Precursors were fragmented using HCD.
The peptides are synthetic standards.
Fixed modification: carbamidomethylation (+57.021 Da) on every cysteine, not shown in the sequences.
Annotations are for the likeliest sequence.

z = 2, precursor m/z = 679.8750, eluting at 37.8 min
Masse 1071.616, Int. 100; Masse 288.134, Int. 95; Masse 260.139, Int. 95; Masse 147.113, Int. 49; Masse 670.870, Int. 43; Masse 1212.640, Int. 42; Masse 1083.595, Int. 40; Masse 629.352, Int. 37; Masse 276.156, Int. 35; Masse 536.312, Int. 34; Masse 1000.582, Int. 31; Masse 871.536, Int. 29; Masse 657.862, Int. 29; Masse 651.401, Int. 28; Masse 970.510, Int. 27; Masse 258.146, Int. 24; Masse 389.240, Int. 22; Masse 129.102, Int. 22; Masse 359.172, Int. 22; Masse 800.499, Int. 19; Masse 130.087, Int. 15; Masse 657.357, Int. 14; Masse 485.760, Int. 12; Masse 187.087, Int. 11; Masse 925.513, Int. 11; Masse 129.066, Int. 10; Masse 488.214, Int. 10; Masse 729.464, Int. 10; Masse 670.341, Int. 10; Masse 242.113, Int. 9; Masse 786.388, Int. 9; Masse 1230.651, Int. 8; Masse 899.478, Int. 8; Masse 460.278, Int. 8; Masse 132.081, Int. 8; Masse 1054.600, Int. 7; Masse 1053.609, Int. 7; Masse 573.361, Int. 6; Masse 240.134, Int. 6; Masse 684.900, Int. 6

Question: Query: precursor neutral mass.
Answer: The value is 1357.735 Da, the product of (m/z − 1.00728) and 2.

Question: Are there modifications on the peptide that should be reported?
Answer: No modifications to list.

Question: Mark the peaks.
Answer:
mz,ion
1071.616,y10
288.134,b2
260.139,a2
147.113,y1
670.870,prec-H2O(2+)
1212.640,b11
1083.595,b10
629.352,y11(2+)
276.156,y2
536.312,y10(2+)
1000.582,y9
871.536,y8
970.510,b9
258.146,y2-H2O
389.240,y3
129.102,y1-H2O
359.172,b3
800.499,y7
130.087,y1-NH3
485.760,b9(2+)
488.214,b4
729.464,y6
786.388,b7
899.478,b8
460.278,y4
1054.600,y10-NH3
1053.609,y10-H2O
573.361,y5

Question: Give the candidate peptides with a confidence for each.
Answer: {"TWAEAARLALEK": "99%"}

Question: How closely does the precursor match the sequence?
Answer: Using the theoretical m/z of 679.8750, one obtains an error of 0.0 ppm.

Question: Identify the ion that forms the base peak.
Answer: m/z 1071.616 = y10; the last 10 residues (AEAARLALEK), charge 1+.

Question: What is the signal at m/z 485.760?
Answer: Assignment for m/z 485.760: b9(2+), i.e. the first 9 residues (TWAEAARLA), charge 2+.